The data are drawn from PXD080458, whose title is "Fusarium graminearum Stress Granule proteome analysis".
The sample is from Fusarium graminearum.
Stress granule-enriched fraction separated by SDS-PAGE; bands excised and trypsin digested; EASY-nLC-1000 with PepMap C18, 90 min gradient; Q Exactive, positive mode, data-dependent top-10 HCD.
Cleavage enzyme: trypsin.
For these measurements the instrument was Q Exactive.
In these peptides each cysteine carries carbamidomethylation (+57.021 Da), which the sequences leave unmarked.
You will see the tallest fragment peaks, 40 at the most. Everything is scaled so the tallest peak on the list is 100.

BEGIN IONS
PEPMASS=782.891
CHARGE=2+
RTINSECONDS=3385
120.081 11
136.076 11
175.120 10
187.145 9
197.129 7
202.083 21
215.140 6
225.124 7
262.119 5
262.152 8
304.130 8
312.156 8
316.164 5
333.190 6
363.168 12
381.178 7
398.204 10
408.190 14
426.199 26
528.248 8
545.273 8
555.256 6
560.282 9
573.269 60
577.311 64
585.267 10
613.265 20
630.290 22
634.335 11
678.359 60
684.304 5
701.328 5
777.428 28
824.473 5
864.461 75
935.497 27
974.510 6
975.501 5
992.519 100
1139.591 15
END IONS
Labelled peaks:
immonium F: 120.081
y1: 175.120
a2: 197.129
internal SN: 202.083
b2: 225.124
internal NF: 262.119
y2: 262.152
b3: 312.156
y3-NH3: 316.164
y3: 333.190
internal FGAS: 363.168
a4: 398.204
b4-H2O: 408.190
b4: 426.199
a5: 545.273
b5-H2O: 555.256
y5-NH3: 560.282
b5: 573.269
y5: 577.311
b6-NH3: 613.265
b6: 630.290
y6: 678.359
b7-NH3: 684.304
b7: 701.328
y7: 777.428
y8: 864.461
y9: 935.497
y10-H2O: 974.510
y10-NH3: 975.501
y10: 992.519
y11: 1139.591
Candidate peptides: {"(pyro)-QLSNFGASVTPFASR": "high"}
Formula: C70H105N19O22
Calculated monoisotopic mass: 1563.7682 Da
Intensity explained: 90%
Bonds covered: 12 of 14
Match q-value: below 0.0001
Protein: BAR domain-containing protein (FUG_LOCUS511941, A0A679NUG2)
Location: 16-30